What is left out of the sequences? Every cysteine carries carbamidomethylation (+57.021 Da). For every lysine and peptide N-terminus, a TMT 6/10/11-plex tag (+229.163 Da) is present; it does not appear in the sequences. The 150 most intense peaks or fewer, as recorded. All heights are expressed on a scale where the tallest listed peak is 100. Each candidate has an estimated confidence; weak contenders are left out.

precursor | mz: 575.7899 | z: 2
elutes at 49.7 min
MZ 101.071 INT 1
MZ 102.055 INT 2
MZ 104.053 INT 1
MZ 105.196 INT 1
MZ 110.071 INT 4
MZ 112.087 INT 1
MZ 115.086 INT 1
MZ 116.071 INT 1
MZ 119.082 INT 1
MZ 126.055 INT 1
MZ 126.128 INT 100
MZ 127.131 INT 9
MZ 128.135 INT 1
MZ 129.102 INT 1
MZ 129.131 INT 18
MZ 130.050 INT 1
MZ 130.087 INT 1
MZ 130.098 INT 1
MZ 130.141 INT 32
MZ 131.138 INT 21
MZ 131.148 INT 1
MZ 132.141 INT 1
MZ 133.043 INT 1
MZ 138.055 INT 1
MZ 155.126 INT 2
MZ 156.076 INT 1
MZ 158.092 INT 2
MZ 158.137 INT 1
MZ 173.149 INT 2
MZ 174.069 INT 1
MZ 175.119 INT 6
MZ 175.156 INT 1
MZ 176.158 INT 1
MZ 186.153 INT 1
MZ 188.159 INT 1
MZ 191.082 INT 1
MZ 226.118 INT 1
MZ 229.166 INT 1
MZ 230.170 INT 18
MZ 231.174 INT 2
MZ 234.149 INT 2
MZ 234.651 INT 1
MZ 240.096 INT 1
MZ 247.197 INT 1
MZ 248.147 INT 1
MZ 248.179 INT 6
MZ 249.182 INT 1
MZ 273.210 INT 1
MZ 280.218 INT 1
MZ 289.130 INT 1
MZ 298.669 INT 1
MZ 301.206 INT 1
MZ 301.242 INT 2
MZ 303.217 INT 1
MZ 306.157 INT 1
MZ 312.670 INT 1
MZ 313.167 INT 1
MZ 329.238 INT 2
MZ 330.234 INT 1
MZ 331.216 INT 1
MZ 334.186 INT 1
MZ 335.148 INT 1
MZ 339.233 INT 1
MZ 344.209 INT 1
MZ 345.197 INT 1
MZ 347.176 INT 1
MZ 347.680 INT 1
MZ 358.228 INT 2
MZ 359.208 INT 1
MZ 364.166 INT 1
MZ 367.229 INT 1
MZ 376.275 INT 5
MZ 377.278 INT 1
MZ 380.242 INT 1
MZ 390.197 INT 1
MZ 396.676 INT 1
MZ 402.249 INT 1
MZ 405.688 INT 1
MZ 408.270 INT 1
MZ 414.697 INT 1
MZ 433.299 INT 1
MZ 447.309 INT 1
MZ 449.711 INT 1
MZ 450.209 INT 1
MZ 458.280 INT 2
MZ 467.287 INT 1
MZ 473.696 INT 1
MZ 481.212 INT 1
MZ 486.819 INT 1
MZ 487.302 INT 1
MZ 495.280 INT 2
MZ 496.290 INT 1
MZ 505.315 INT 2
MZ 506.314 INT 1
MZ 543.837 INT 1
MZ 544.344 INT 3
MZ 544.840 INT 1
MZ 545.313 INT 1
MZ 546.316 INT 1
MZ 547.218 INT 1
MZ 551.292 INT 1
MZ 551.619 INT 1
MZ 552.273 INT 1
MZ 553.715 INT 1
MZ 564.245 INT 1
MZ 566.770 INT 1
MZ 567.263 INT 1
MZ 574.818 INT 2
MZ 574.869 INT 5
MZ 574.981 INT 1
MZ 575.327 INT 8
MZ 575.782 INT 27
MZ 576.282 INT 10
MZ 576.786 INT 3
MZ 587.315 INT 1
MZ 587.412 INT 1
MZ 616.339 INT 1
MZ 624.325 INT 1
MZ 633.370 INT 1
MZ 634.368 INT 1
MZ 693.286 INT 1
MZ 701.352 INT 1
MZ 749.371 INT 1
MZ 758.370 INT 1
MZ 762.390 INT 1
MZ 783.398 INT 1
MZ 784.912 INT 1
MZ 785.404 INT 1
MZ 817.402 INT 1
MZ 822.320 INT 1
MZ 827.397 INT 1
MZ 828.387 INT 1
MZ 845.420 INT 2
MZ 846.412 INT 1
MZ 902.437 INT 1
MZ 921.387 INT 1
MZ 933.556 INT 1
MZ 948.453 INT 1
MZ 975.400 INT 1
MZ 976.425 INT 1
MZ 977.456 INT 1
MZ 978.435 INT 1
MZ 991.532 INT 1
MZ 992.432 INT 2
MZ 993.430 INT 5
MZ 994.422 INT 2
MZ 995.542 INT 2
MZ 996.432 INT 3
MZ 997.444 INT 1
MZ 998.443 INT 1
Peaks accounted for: 126.13 (reporter ion); 130.14 (reporter ion); 575.78 (parent^2+); 131.14 (reporter ion); 230.17 (cleaved tag); 129.13 (reporter ion); 576.28 (parent^2+ 13C); 127.13 (reporter ion); 175.12 (y1); 576.79 (parent^2+ 13C2); 102.06 (immonium E); 158.09 (y1-NH3); 458.28 (b2); 845.42 (b6); 329.24 (b1); 301.24 (a1); 231.17 (cleaved tag 13C); 104.05 (immonium M); 112.09 (immonium R-NH3); 822.32 (y7); 758.37 (b5); 693.29 (y6); 587.32 (b3); 564.25 (y5); 289.13 (y2-NH3); 701.35 (b4); 132.14 (reporter ion 13C); 566.77 (parent-H2O^2+); 131.15 (reporter ion); 827.40 (b6-H2O); 828.39 (b6-NH3); 128.14 (reporter ion); 450.21 (y4); 306.16 (y2); 547.22 (y5-NH3); 567.26 (parent-NH3^2+)
Likeliest peptide: VEENGSMR
Probability: 99%
PTMs: only the fixed ones | Theoretical neutral mass: 1149.5651 Da | Matched intensity: 70%

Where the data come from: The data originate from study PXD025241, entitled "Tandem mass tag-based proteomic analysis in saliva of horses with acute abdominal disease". Taxon: Equus caballus. Saliva collected by Salivette; acetone precipitation, DTT reduction, iodoacetamide alkylation, trypsin digestion, TMT 6-plex labelling with pooled internal standard; nano-LC (UltiMate 3000 RSLCnano) with Q Exactive Plus MS/MS. The sample: material: saliva; mixed conditions: acute abdominal disease and healthy horses with pooled internal standard. Protease: trypsin. Spectra from Q Exactive Plus.